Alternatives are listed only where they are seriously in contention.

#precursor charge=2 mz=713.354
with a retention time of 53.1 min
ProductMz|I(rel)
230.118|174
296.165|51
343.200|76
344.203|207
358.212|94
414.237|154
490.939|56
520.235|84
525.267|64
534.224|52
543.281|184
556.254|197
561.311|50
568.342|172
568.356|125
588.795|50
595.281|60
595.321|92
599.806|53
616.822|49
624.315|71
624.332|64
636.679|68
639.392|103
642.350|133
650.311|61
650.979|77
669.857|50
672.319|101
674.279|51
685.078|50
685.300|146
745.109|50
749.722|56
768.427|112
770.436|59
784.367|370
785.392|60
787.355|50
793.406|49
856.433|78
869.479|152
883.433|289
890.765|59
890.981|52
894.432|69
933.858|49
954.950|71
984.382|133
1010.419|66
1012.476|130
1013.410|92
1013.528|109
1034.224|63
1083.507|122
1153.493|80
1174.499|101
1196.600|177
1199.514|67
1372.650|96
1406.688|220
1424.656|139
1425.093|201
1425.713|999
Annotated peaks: 556.254: y4, 685.300: y5, 784.367: y6, 883.433: y7, 1012.476: y8, 1083.507: y9, 1196.600: y10, 230.118: b2, 343.200: b3, 414.237: b4, 543.281: b5, 642.350: b6, 525.267: b5-H2O, 624.332: b6-H2O, 1425.713: precursor
Best candidate: TQLAEVVESM(ox)FR [0.99]
Modified residues: oxidation on M10; Share of listed intensity explained: 44%; Backbone bonds with an ion: 7 of 11; Stretches of unproven order: T1-Q2, S9-R12

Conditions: The biological source of the sample is Bos taurus. Experimental condition: material: feces; setting: rewilded free-ranging herd, forest and coastal foraging; extract: microbial cell protein, in-gel tryptic digest. The enzyme used for digestion was trypsin. Measured on timsTOF Pro.